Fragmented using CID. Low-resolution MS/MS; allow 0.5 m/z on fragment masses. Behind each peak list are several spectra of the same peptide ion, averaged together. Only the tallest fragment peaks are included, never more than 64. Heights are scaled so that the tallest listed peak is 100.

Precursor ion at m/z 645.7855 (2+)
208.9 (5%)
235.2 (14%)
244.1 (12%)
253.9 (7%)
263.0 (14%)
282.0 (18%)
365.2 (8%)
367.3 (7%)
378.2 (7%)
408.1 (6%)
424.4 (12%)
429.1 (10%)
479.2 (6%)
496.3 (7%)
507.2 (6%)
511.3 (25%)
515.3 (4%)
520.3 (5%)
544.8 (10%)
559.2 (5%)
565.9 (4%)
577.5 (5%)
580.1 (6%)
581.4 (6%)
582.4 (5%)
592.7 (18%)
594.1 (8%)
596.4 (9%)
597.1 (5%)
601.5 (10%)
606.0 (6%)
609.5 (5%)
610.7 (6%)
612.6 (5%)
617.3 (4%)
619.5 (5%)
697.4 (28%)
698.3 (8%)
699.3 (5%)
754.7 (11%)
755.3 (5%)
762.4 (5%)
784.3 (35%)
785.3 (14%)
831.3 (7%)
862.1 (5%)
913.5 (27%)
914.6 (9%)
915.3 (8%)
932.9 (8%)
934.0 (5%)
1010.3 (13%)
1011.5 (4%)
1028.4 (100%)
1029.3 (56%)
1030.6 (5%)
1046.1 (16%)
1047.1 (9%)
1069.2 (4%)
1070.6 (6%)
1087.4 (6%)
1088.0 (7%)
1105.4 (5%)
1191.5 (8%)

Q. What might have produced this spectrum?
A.
- VYDESWSGYGK [firm]

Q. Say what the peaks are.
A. 367.3: y3; 424.4: y4; 511.3: y5; 697.4: y6; 784.3: y7; 913.5: y8; 1028.4: y9; 1191.5: y10; 596.4: y10^2; 263.0: b2; 378.2: b3; 507.2: b4; 594.1: b5; 1087.4: b9; 762.4: b6-H2O; 235.2: a2; 479.2: a4; 698.3: y6 iso1; 785.3: y7 iso1; 914.6: y8 iso1; 1029.3: y9 iso1